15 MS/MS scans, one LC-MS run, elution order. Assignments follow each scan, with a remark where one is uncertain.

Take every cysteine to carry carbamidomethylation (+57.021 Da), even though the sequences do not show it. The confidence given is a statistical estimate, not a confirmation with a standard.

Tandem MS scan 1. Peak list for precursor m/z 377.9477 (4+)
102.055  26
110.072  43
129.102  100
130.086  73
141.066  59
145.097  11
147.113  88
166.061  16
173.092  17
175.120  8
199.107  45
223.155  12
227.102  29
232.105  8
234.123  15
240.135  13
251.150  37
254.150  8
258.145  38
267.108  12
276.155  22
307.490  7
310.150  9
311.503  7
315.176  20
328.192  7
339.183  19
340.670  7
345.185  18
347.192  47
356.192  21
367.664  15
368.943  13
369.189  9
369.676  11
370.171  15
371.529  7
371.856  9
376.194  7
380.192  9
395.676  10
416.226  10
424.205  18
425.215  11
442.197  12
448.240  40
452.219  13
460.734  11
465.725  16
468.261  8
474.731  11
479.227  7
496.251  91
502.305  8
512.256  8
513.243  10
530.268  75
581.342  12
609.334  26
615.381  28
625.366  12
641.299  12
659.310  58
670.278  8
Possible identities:
  LHESHKDLTTAEK - very strong, 99%
Calculated mass: 1507.7631 Da
Fragment assignments: 102.055 -> Imm-E; 110.072 -> Imm-H; 129.102 -> y1-H2O; 130.086 -> y1-NH3; 147.113 -> y1; 223.155 -> a2; 251.150 -> b2; 258.145 -> y2-H2O; 276.155 -> y2; 347.192 -> y3; 380.192 -> b3; 424.205 -> b7^2+; 448.240 -> y4

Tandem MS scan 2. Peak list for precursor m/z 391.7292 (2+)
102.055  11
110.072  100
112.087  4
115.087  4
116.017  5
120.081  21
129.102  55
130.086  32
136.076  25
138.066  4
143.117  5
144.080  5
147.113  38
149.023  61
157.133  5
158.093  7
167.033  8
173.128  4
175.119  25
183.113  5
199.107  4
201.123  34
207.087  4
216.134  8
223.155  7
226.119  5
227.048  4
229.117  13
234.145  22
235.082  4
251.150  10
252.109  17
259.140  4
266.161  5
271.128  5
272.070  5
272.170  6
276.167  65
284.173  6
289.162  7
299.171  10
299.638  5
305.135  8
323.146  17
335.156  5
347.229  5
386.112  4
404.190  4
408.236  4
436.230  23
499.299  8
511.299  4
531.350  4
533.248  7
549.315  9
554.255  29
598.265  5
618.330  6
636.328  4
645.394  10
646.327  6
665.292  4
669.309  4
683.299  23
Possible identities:
  HNALLSK - very strong, 99%
Calculated mass: 781.4446 Da
Fragment assignments: 110.072 -> Imm-H; 129.102 -> y1-H2O; 130.086 -> y1-NH3; 147.113 -> y1; 216.134 -> y2-H2O; 234.145 -> y2; 235.082 -> b2-NH3; 252.109 -> b2; 299.171 -> NAL internal; 305.135 -> b3-H2O; 323.146 -> b3; 347.229 -> y3; 408.236 -> a4; 436.230 -> b4; 531.350 -> y5; 549.315 -> b5; 618.330 -> b6-H2O; 645.394 -> y6

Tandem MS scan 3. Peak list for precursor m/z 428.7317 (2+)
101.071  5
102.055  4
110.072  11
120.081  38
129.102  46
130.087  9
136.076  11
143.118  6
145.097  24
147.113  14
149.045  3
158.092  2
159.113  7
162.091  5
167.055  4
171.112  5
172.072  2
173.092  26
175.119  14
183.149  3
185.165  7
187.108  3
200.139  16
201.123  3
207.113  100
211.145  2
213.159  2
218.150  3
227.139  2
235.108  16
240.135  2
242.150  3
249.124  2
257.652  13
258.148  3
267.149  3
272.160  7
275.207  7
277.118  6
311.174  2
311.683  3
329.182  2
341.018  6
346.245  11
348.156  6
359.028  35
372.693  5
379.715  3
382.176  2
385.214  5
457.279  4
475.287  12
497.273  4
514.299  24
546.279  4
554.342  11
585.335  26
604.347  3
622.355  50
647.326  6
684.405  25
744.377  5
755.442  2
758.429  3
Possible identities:
  SFFEAKK - very strong, 99%
Calculated mass: 855.4491 Da
Fragment assignments: 102.055 -> Imm-E; 120.081 -> Imm-F; 129.102 -> y1-H2O; 130.087 -> y1-NH3; 147.113 -> y1; 207.113 -> a2; 235.108 -> b2; 275.207 -> y2; 311.174 -> EAK-H2O internal; 311.683 -> y5^2+; 329.182 -> EAK internal; 346.245 -> y3; 348.156 -> FEA internal; 382.176 -> b3; 385.214 -> y6^2+; 457.279 -> y4-H2O; 475.287 -> y4; 604.347 -> y5-H2O; 622.355 -> y5

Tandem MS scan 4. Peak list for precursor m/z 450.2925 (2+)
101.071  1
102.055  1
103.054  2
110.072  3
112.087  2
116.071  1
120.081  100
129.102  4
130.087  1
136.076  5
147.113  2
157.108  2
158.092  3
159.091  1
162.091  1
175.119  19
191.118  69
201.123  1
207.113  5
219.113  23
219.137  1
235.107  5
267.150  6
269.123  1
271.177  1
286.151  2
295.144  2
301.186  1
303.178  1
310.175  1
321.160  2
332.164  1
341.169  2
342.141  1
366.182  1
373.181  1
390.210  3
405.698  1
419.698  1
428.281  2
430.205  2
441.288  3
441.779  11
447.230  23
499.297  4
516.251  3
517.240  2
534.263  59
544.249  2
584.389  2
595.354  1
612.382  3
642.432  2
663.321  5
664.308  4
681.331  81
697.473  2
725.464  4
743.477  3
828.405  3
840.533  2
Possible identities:
  RTLQILR - strong, 90%
Calculated mass: 898.5712 Da
Fragment assignments: 101.071 -> Imm-Q; 112.087 -> Imm-R-NH3; 157.108 -> y1-H2O; 158.092 -> y1-NH3; 175.119 -> y1; 271.177 -> y2-NH3; 441.288 -> precursor-H2O^2+; 441.779 -> precursor-NH3^2+; 499.297 -> b4; 584.389 -> a5; 595.354 -> b5-NH3; 612.382 -> b5; 642.432 -> y5; 697.473 -> a6; 725.464 -> b6; 743.477 -> y6
Looks chimeric with: AFFSGSQR, charge 2, m/z 450.22; its peaks: 219.113 -> b2; 303.178 -> y2; 366.182 -> b3; 390.210 -> y3; 447.230 -> y4; 534.263 -> y5; 681.331 -> y6

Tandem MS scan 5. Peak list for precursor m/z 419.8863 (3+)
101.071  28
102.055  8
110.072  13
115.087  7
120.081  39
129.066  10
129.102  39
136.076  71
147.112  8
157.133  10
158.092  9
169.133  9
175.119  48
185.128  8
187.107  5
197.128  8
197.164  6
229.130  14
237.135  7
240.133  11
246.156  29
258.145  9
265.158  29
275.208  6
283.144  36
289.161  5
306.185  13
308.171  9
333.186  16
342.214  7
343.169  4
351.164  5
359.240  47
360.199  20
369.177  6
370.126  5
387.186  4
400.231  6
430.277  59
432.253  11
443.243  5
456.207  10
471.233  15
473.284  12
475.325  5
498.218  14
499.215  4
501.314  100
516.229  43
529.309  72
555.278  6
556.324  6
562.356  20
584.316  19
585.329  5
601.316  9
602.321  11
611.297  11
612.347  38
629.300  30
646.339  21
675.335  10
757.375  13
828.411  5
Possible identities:
  TPEQVTEIANR - strong, 90%
Calculated mass: 1256.6361 Da
Fragment assignments: 101.071 -> Imm-Q; 102.055 -> Imm-E; 158.092 -> y1-NH3; 175.119 -> y1; 289.161 -> y2; 343.169 -> y3-NH3; 360.199 -> y3; 456.207 -> b4; 473.284 -> y4; 555.278 -> b5; 584.316 -> y5-H2O; 602.321 -> y5
Looks chimeric with: KEEELQAALAR, charge 3, m/z 419.90; its peaks: 246.156 -> y2; 258.145 -> b2; 359.240 -> y3; 387.186 -> b3; 430.277 -> y4; 501.314 -> y5; 516.229 -> b4; 757.375 -> b6; 828.411 -> b7

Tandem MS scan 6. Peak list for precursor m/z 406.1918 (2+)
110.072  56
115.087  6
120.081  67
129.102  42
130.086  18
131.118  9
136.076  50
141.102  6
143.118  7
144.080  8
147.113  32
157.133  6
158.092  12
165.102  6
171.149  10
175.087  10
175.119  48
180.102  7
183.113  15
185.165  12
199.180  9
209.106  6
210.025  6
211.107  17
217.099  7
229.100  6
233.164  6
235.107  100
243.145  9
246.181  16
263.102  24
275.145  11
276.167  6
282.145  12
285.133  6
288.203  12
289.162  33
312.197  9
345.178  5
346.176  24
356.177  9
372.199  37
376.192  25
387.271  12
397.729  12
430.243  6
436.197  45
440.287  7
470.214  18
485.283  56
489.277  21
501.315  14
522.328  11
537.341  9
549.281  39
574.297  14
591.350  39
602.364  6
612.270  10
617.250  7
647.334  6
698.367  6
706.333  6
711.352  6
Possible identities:
  DFLM[+15.9949]GGR - strong, 95%
Calculated mass: 810.3694 Da
Fragment assignments: 120.081 -> Imm-F; 158.092 -> y1-NH3; 175.119 -> y1; 235.107 -> a2; 243.145 -> y5-CH4SO^2+; 263.102 -> b2; 275.145 -> y5^2+; 289.162 -> y3; 372.199 -> y4-CH4SO; 436.197 -> y4; 485.283 -> y5-CH4SO; 549.281 -> y5
Looks chimeric with: HAFNM[+15.9949]LISNR, charge 3, m/z 406.87; its peaks: 376.192 -> y3; 470.214 -> b4; 489.277 -> y4; 602.364 -> y5; 617.250 -> b5

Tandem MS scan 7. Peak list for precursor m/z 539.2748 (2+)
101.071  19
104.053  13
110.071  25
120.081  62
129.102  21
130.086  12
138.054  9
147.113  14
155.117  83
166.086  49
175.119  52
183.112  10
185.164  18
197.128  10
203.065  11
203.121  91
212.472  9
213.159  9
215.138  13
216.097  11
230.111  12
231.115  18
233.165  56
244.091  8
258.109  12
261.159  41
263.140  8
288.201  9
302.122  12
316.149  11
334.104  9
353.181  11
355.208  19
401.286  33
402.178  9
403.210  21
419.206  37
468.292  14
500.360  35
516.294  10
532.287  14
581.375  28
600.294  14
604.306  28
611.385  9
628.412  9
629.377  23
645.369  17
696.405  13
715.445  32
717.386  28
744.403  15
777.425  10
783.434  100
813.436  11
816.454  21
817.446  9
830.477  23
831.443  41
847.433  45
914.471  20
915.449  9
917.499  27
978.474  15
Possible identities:
  VMSDLLPM[+15.9949]R - strong, 95%
Calculated mass: 1076.5358 Da
Fragment assignments: 104.053 -> Imm-M; 175.119 -> y1; 203.121 -> a2; 231.115 -> b2; 316.149 -> SDL internal; 334.104 -> MSD internal; 355.208 -> y3-CH4SO; 402.178 -> y3-NH3; 419.206 -> y3; 468.292 -> y4-CH4SO; 532.287 -> y4; 581.375 -> y5-CH4SO; 645.369 -> y5; 696.405 -> y6-CH4SO; 783.434 -> y7-CH4SO; 847.433 -> y7; 914.471 -> y8-CH4SO; 978.474 -> y8

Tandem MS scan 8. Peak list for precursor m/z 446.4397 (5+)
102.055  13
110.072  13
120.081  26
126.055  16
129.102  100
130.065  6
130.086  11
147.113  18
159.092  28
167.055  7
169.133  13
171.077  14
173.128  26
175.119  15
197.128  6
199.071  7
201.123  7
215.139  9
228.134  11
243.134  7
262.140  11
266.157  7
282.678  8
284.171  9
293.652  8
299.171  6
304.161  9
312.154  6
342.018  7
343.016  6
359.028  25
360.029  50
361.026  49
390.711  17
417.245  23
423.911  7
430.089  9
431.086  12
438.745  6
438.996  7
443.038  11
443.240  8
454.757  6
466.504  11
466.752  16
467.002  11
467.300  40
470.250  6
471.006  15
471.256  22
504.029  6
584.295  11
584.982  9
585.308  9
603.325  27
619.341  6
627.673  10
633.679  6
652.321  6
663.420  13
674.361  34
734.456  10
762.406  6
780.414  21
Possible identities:
  ESLEEKFKDTIKPVNWHK - strong, 90%
Calculated mass: 2227.1637 Da
Fragment assignments: 102.055 -> a1; 110.072 -> Imm-H; 120.081 -> Imm-F; 129.102 -> y1-H2O; 130.086 -> y1-NH3; 147.113 -> y1; 159.092 -> Imm-W; 199.071 -> b2-H2O; 284.171 -> y2; 312.154 -> b3-H2O; 390.711 -> y6^2+; 443.038 -> precursor-NH3^5+; 443.240 -> precursor-NH3^5+ iso1; 454.757 -> y7^2+; 470.250 -> y3; 584.295 -> y4; 619.341 -> y10^2+; 633.679 -> y15^3+; 652.321 -> b11-NH3^2+; 780.414 -> y6

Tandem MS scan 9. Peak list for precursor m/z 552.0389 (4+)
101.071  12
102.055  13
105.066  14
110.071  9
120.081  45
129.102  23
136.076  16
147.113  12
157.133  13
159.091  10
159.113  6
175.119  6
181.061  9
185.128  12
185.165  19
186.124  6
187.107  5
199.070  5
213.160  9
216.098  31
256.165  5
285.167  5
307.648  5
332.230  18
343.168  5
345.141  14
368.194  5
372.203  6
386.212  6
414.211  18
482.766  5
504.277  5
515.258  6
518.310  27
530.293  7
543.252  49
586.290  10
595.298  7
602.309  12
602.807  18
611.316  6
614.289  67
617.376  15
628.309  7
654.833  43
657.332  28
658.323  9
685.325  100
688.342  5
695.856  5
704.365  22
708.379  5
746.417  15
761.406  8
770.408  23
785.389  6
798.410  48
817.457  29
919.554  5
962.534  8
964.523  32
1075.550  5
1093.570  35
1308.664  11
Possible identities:
  RQEEAALVSQEFAEVWGKK - very strong, 99%
Calculated mass: 2204.1226 Da
Fragment assignments: 101.071 -> Imm-Q; 102.055 -> Imm-E; 120.081 -> Imm-F; 129.102 -> y1-H2O; 147.113 -> y1; 157.133 -> AL-CO internal; 159.091 -> Imm-W; 159.113 -> VS-CO internal; 185.128 -> AL internal; 185.165 -> LV-CO internal; 186.124 -> GK internal; 187.107 -> VS internal; 213.160 -> LV internal; 216.098 -> SQ internal; 256.165 -> AAL internal; 285.167 -> b2; 307.648 -> b5^2+; 332.230 -> y3; 343.168 -> b6^2+; 345.141 -> SQE internal; 372.203 -> WGK internal; 386.212 -> a3; 414.211 -> b3; 482.766 -> y8^2+; 515.258 -> a4; 518.310 -> y4; 543.252 -> b4; 602.309 -> y10-H2O^2+; 602.807 -> y10-NH3^2+; 611.316 -> y10^2+; 614.289 -> b5; 617.376 -> y5; 654.833 -> y11^2+; 657.332 -> a6; 685.325 -> b6; 695.856 -> y12-NH3^2+; 704.365 -> y12^2+; 746.417 -> y6; 798.410 -> b7; 817.457 -> y7; 964.523 -> y8; 1075.550 -> y9-H2O; 1093.570 -> y9; 1308.664 -> y11

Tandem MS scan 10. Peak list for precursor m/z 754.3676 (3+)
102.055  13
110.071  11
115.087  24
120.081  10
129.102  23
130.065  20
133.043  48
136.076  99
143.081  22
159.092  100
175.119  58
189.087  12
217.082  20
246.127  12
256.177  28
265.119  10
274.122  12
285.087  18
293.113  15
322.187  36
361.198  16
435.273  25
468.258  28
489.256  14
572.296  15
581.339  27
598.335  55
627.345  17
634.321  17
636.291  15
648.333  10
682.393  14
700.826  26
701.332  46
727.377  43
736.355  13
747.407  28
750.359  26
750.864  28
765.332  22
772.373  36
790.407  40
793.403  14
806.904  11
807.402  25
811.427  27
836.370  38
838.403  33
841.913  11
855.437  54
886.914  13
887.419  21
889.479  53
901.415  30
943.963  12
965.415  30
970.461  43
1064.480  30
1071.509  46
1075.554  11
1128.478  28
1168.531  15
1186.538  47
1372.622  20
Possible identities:
  AALGDKAYVWDTDQEYLFR - very strong, 99%
Calculated mass: 2260.0800 Da
Fragment assignments: 102.055 -> Imm-E; 115.087 -> a2; 120.081 -> Imm-F; 136.076 -> Imm-Y; 143.081 -> b2; 159.092 -> Imm-W; 175.119 -> y1; 189.087 -> DT-CO internal; 217.082 -> DT internal; 265.119 -> EY-CO internal; 293.113 -> EY internal; 322.187 -> y2; 435.273 -> y3; 598.335 -> y4; 627.345 -> b7; 727.377 -> y5; 790.407 -> b8; 838.403 -> y6-NH3; 855.437 -> y6; 889.479 -> b9; 970.461 -> y7; 1071.509 -> y8; 1075.554 -> b10; 1168.531 -> y9-H2O; 1186.538 -> y9; 1372.622 -> y10
Looks chimeric with: RVPDITECKEGDVLCIYEAEM[+15.9949]QWR, charge 4, m/z 754.10; its peaks: 256.177 -> b2; 361.198 -> y2; 468.258 -> b4; 489.256 -> y3; 581.339 -> b5; 636.291 -> y4; 765.332 -> y5; 811.427 -> b7; 836.370 -> y6; 965.415 -> y7; 1128.478 -> y8

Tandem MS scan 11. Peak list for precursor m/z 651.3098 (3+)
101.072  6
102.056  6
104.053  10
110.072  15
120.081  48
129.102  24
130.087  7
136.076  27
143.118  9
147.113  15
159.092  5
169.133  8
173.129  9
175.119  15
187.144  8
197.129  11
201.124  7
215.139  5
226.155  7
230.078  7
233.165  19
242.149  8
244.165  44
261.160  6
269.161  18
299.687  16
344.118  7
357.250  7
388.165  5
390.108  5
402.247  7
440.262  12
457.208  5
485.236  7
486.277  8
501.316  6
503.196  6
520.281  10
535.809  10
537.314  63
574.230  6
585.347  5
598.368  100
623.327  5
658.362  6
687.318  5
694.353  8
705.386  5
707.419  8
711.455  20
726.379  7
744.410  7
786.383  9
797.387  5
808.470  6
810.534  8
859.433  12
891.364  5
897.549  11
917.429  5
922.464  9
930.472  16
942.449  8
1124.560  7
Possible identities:
  FLDGDEMTLADCNLLPK - strong, 90%
Calculated mass: 1950.9067 Da
Fragment assignments: 102.056 -> Imm-E; 104.053 -> Imm-M; 120.081 -> Imm-F; 129.102 -> y1-H2O; 130.087 -> y1-NH3; 147.113 -> y1; 226.155 -> y2-H2O; 233.165 -> a2; 244.165 -> y2; 261.160 -> b2; 357.250 -> y3; 388.165 -> CNL internal; 390.108 -> DCN internal; 503.196 -> DCNL internal; 744.410 -> y6; 859.433 -> y7; 891.364 -> b8-H2O; 930.472 -> y8

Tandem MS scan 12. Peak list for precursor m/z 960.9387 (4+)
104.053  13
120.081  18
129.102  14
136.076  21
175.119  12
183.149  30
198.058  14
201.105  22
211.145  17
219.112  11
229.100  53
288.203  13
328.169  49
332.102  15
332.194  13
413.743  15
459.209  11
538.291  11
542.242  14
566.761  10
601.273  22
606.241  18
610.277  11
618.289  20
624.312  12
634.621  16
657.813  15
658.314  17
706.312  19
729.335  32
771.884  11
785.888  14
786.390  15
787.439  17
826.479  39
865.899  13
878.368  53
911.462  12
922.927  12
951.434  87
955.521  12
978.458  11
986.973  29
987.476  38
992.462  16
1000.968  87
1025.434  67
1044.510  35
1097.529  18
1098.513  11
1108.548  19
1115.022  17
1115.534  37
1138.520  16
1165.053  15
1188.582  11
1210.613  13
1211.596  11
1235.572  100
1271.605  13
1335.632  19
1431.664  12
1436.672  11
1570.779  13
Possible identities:
  AFITHSGSHGIYEGICNGVPMVMM[+15.9949]PLFGDQMDNAK - weak, 45%
  AFITHSGSHGIYEGICNGVPMVM[+15.9949]MPLFGDQMDNAK - very weak, 35%
  AFITHSGSHGIYEGICNGVPM[+15.9949]VMMPLFGDQMDNAK - very weak, 10%
The peaks do not settle the modification site.
Fragment assignments for the leading candidate: 104.053 -> Imm-M; 120.081 -> Imm-F; 129.102 -> y1-H2O; 136.076 -> Imm-Y; 183.149 -> PL-CO internal; 201.105 -> b2-H2O; 211.145 -> PL internal; 219.112 -> b2; 229.100 -> PM internal; 328.169 -> VPM internal; 332.102 -> CNG internal; 332.194 -> b3; 459.209 -> PMVM internal; 606.241 -> PMVMM[+15.9949] internal; 618.289 -> y11^2+; 634.621 -> b18^3+; 658.314 -> PLFGDQ internal; 706.312 -> y6; 729.335 -> b14^2+; 785.888 -> b15^2+; 786.390 -> b15^2+ iso1; 865.899 -> b16^2+; 878.368 -> y8; 922.927 -> b17^2+; 951.434 -> b18^2+; 992.462 -> b19-NH3^2+; 1000.968 -> b19^2+; 1025.434 -> y9; 1108.548 -> b11; 1115.022 -> b21^2+; 1138.520 -> y10; 1235.572 -> y11; 1271.605 -> b12; 1570.779 -> b15

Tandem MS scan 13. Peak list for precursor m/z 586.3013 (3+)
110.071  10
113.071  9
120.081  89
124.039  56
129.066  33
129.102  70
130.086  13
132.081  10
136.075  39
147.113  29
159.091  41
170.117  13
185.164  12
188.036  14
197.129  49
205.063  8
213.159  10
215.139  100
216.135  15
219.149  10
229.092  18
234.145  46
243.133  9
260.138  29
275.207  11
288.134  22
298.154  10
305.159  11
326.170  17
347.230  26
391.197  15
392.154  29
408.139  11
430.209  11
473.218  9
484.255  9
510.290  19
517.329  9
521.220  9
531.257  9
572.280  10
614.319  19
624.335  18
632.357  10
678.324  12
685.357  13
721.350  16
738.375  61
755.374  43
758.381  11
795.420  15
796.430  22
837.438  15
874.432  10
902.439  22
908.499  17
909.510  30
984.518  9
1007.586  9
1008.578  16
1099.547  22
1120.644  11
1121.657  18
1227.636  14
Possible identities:
  EITWKDFVNNYLSK - very strong, 99%
Calculated mass: 1755.8832 Da
Fragment assignments: 120.081 -> Imm-F; 129.102 -> y1-H2O; 130.086 -> y1-NH3; 136.075 -> Imm-Y; 147.113 -> y1; 159.091 -> Imm-W; 215.139 -> a2; 216.135 -> y2-H2O; 229.092 -> NN internal; 234.145 -> y2; 243.133 -> b2; 260.138 -> TW-CO internal; 288.134 -> TW internal; 326.170 -> b3-H2O; 347.230 -> y3; 391.197 -> KDF internal; 392.154 -> NNY internal; 430.209 -> WKD internal; 484.255 -> y8-NH3^2+; 510.290 -> y4; 531.257 -> TWKD internal; 614.319 -> y10^2+; 624.335 -> y5; 721.350 -> y6-NH3; 738.375 -> y6; 755.374 -> b6-H2O; 837.438 -> y7; 902.439 -> b7-H2O; 984.518 -> y8; 1099.547 -> y9; 1227.636 -> y10

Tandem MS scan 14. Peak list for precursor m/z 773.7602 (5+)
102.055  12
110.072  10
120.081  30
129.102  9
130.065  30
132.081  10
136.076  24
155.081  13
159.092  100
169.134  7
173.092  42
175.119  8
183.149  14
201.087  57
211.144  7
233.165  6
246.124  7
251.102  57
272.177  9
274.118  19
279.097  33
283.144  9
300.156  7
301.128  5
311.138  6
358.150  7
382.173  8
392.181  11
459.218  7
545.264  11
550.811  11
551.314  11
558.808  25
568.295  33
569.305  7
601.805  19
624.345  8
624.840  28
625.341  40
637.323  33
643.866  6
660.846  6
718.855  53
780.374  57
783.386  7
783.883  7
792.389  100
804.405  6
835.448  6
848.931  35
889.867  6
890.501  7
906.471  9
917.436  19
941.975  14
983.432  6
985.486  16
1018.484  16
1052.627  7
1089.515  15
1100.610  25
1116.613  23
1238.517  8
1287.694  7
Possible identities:
  AEVDTFMFEGHDTTASGVSWIFYALATHPDHQQR - strong, 90%
Calculated mass: 3863.7638 Da
Fragment assignments: 102.055 -> Imm-E; 110.072 -> Imm-H; 120.081 -> Imm-F; 136.076 -> Imm-Y; 159.092 -> Imm-W; 173.092 -> a2; 175.119 -> y1; 201.087 -> b2; 246.124 -> SW-CO internal; 274.118 -> SW internal; 283.144 -> FY-CO internal; 300.156 -> b3; 311.138 -> FY internal; 382.173 -> y6-NH3^2+; 459.218 -> y7^2+; 545.264 -> y9^2+; 568.295 -> y4; 601.805 -> y10^2+; 637.323 -> y11^2+; 718.855 -> y12^2+; 780.374 -> y6; 783.386 -> y13-H2O^2+; 783.883 -> y13-NH3^2+; 792.389 -> y13^2+; 848.931 -> y14^2+; 889.867 -> b17-H2O^2+; 917.436 -> y7; 941.975 -> y15^2+; 985.486 -> y16^2+; 1018.484 -> y8; 1089.515 -> y9

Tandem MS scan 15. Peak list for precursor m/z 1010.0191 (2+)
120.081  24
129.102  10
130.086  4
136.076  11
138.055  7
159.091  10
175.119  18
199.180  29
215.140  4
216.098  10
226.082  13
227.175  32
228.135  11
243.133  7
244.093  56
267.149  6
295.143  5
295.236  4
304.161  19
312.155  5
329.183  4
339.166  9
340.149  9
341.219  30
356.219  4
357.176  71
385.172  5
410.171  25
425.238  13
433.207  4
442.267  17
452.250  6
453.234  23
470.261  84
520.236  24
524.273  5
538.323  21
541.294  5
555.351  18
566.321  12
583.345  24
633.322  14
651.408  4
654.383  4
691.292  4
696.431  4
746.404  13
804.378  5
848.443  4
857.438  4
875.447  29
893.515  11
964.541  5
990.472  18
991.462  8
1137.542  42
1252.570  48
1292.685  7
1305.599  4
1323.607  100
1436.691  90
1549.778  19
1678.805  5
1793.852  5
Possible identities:
  LLNEIIADFDEIISEER - very strong, 99%
Calculated mass: 2018.0208 Da
Fragment assignments: 120.081 -> Imm-F; 175.119 -> y1; 199.180 -> a2; 215.140 -> EI-CO internal; 216.098 -> NE-CO internal; 226.082 -> NE-H2O internal; 227.175 -> b2; 228.135 -> LN internal; 243.133 -> EI internal; 244.093 -> NE internal; 304.161 -> y2; 339.166 -> LNE-H2O internal; 341.219 -> b3; 356.219 -> EII internal; 357.176 -> LNE internal; 433.207 -> y3; 442.267 -> a4; 452.250 -> b4-H2O; 453.234 -> b4-NH3; 470.261 -> b4; 520.236 -> y4; 555.351 -> a5; 566.321 -> b5-NH3; 583.345 -> b5; 633.322 -> y5; 696.431 -> b6; 746.404 -> y6; 857.438 -> y7-H2O; 875.447 -> y7; 990.472 -> y8; 1137.542 -> y9; 1252.570 -> y10; 1305.599 -> y11-H2O; 1323.607 -> y11; 1436.691 -> y12; 1549.778 -> y13; 1678.805 -> y14

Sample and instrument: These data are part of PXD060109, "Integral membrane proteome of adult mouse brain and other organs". Source species: Mus musculus. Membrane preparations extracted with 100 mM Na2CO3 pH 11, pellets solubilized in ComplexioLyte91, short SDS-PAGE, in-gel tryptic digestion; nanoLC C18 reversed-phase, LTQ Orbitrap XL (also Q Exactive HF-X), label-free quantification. Experimental condition: genotype: wild type; material: kidney; extract: integral membrane fraction (carbonate-extracted); time: adult. Protein cleavage by trypsin.